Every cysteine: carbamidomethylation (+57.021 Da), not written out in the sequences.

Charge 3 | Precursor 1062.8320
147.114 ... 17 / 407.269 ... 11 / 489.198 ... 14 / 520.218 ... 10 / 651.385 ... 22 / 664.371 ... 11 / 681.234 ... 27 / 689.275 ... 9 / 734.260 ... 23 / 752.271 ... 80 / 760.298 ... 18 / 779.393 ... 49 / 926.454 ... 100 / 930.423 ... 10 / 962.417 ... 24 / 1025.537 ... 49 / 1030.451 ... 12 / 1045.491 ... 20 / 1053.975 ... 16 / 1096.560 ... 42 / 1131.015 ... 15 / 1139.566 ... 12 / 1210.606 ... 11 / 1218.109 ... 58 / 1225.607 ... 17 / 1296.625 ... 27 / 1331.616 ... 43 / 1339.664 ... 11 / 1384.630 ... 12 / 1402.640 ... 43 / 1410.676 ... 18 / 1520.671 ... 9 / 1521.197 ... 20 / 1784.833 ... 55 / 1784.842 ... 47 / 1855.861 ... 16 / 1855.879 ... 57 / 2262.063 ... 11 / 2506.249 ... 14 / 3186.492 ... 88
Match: SAEDDYAPLVGNVAPDFEAEAVFDQEFIK
Match probability: 0.99
Competing matches: none in contention
PTMs: none | Elemental formula: C144H208N32O50 | Theoretical neutral mass: 3185.4717 Da | Precursor error: +0.8 ppm | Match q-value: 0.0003 | Neutral mass: 3185.474 Da | Peptide ends: one end was not made by the enzyme | Order not shown by the fragments: S1-Y6, P8-L9, V10-V13, P15-E18, Q25-E26, F27-I28
Interpreted peaks: y1 (147.114) | y3 (407.269) | int PDFE (489.198) | y5 (664.371) | b6 (681.234) | int PDFEAE (689.275) | b7-H2O (734.260) | b7 (752.271) | y6 (779.393) | y7 (926.454) | b9 (962.417) | y8 (1025.537) | y9 (1096.560) | y22++ (1218.109) | y10 (1225.607) | y11 (1296.625) | b13 (1331.616) | b14-H2O (1384.630) | b14 (1402.640) | y15 (1784.842) | y16 (1855.879) | y23 (2506.249) | p (3186.492)

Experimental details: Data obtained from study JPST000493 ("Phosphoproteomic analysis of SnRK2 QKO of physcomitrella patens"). Recorded for this sample: organism: Physcomitrella patens. Protease for the digest: trypsin. Run on TripleTOF 5600.